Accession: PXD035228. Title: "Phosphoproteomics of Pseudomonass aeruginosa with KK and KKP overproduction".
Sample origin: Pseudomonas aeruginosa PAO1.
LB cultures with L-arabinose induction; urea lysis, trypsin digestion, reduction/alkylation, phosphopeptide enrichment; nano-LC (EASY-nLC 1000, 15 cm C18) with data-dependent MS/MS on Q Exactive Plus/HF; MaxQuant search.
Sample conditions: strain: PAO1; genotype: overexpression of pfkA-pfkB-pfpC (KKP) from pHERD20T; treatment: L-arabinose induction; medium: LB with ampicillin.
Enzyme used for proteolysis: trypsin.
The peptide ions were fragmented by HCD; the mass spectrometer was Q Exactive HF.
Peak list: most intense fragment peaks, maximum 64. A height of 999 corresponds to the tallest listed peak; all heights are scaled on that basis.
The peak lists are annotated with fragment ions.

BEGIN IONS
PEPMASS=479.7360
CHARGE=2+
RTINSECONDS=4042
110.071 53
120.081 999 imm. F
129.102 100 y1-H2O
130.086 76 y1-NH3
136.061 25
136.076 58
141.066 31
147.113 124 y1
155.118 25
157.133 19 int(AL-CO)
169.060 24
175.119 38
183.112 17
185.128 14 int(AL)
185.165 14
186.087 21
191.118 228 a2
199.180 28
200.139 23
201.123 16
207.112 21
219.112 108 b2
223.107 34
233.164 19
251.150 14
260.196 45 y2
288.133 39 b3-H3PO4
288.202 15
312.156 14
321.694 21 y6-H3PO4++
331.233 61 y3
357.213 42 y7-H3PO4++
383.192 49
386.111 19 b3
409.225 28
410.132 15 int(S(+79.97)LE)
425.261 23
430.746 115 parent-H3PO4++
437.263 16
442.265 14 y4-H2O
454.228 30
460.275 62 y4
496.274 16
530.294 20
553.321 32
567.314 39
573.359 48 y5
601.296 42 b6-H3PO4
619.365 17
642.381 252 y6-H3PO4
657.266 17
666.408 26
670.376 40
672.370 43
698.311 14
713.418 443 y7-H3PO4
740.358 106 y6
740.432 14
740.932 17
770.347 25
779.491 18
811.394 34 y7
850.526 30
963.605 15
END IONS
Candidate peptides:
#1 FAS(+79.97)LEALK: 99%
Elemental formula: C41H68N9O15P; Calculated mass: 957.4572 Da; Protein: Riboflavin biosynthesis protein (ribF, Q9HVM3); Organism: Pseudomonas aeruginosa; Neutral mass: 957.457 Da; Residues the ladder does not order: none